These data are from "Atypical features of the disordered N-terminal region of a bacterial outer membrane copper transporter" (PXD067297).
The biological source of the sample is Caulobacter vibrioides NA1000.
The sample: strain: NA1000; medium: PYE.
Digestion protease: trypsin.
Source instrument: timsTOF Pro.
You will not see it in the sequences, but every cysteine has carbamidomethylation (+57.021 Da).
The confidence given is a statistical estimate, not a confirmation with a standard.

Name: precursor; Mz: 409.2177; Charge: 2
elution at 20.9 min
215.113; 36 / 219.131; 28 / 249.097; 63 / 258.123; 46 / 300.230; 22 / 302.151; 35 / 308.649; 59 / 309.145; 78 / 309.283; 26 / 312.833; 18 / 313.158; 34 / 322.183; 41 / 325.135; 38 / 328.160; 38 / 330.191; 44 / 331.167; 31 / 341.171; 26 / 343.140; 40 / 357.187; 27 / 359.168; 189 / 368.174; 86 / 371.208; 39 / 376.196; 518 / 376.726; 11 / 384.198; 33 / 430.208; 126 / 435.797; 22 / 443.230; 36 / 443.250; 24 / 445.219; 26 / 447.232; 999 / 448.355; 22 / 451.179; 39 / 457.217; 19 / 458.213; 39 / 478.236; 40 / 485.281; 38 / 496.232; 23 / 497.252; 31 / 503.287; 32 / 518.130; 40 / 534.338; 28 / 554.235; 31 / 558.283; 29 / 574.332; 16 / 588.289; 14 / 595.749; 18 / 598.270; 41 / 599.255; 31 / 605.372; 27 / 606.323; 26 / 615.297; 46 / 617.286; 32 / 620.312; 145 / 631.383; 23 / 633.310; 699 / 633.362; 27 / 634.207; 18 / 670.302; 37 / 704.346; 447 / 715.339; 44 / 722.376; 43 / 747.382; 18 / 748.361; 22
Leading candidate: LAWAGSGR, almost certain
Modified residues: none; Error: -4.1 ppm; Matched intensity: 64%; Bonds covered: 4 of 7; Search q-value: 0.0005; Organism: Caulobacter vibrioides; Stretches of unproven order: G5-R8
What each peak is: {"376.196": "y4", "447.232": "y5", "633.310": "y6", "704.346": "y7", "371.208": "b3", "215.113": "y2-NH3", "302.151": "y3-NH3", "359.168": "y4-NH3", "430.208": "y5-NH3", "615.297": "y6-H2O", "308.649": "y6-NH3++", "258.123": "int(AW)"}